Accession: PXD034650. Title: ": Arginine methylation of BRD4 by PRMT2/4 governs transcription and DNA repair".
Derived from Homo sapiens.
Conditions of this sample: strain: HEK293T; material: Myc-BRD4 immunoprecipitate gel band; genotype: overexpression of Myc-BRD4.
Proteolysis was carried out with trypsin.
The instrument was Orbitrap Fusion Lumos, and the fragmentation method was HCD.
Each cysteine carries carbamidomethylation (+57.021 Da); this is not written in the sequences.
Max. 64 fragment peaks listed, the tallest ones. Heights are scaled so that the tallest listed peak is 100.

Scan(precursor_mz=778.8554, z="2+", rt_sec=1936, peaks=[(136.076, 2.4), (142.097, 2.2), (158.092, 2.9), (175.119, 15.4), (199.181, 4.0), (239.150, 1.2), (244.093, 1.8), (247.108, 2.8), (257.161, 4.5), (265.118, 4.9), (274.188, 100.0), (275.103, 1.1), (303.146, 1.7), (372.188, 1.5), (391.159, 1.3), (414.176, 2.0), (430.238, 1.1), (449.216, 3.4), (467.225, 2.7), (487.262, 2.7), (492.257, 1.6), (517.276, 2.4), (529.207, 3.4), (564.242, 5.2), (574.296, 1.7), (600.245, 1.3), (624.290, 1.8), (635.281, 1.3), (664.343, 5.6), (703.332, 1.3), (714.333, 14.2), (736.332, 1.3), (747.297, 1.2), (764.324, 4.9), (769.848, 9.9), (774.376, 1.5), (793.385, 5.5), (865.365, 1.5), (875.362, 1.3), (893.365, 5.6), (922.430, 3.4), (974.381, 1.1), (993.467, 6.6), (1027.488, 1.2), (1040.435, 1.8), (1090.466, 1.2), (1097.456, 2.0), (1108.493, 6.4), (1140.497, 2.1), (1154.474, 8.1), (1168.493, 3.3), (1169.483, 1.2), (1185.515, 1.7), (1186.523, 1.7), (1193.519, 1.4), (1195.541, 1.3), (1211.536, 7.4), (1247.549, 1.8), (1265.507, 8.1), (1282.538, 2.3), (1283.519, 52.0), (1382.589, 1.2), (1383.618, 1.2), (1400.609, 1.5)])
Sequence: EYRDAQ[Deamidated]EFGADVR
Assignment confidence: almost certain, 99%
Modifications: deamidation on Q6; Elemental formula: C66H97N19O25; Calculated mass: 1555.6903 Da; Precursor mass error: +3.8 ppm; Intensity explained: 81%; Backbone bonds with an ion: 11 of 12; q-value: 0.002; Taxon: Homo sapiens
Peak identities:
- 274.188: y2+
- 1283.519: b11+
- 175.119: y1+
- 714.333: y12++
- 769.848: precursor-H2O++
- 1265.507: b11-H2O+
- 993.467: y9+
- 1108.493: y10+
- 893.365: b7+
- 664.343: y6+
- 793.385: y7+
- 564.242: b4+
- 764.324: b6+
- 265.118: a2+
- 257.161: y2-NH3+
- 922.430: y8+
- 449.216: b3+
- 1168.493: b10+
- 158.092: y1-NH3+
- 136.076: imm Y
- 517.276: y5+
- 1140.497: a10+
- 1097.456: b9+
- 244.093: int GAD
- 624.290: y11-NH3++
- 1040.435: b8+
- 372.188: y3-NH3+
- 391.159: int FGAD
- 736.332: a6+
- 635.281: b5+
- 875.362: b7-H2O+
- 747.297: b6-NH3+
- 1382.589: b12+
- 275.103: b2-H2O+